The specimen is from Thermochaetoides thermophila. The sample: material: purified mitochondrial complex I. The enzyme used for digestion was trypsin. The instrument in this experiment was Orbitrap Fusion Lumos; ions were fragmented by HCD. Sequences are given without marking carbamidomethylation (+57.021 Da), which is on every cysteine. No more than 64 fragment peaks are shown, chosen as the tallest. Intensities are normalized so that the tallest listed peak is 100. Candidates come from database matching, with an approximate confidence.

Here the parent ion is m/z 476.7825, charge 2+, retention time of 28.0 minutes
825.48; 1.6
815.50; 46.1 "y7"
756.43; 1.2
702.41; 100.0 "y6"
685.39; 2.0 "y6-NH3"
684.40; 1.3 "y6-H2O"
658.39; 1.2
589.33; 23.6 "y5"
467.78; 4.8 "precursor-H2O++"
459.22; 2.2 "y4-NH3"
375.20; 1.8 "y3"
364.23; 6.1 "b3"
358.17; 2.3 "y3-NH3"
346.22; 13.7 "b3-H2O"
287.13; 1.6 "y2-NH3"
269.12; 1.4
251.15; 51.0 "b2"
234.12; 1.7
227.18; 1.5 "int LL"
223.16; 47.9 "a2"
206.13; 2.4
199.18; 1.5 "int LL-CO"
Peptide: HLLLTAER
Reliability: 99%
Precursor mass error: +0.3 ppm; Matched intensity: 97%; Backbone bonds with an ion: 4 of 7; Protein match: NADH-ubiquinone oxidoreductase-like protein (CTHT_0009140, G0S086); Position in protein: 79-86; Taxon: Chaetomium thermophilum; Precursor neutral mass: 951.550 Da; Stretches of unproven order: L4-T5, A6-R8